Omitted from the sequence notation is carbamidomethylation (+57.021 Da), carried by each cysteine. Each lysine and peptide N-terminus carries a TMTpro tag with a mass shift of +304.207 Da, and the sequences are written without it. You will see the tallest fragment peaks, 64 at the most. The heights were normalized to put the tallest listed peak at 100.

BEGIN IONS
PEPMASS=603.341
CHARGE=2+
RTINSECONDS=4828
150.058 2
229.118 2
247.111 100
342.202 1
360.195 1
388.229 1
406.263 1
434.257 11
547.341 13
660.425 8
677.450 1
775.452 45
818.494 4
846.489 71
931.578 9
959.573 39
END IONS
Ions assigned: 247.11 y2; 846.49 b5; 775.45 b4; 959.57 b6; 547.34 b2; 434.26 b1; 931.58 a6; 660.43 b3; 818.49 a5; 229.12 LD internal; 150.06 y1; 342.20 LLD internal; 360.20 y3; 406.26 a1
Sequence: ELLDALPM, probability 99%
Formula: C48[13C]7H93N9[15N]2O16S
Monoisotopic mass: 1204.6698 Da
Matched intensity: 99%
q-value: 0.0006
From protein: Ganglioside-induced differentiation-associated protein 1-like 1 (Gdap1l1, Q8VE33)
Protein's organism: Mus musculus
Observed mass: 1204.667 Da
Order taken from the database: none

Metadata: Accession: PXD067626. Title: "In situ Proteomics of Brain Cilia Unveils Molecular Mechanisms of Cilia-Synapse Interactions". Taxon: Mus musculus. The sample: extract: streptavidin-enriched biotinylated proteins; fraction: fraction 4. Enzyme used for proteolysis: trypsin. Precursor fragmentation: HCD.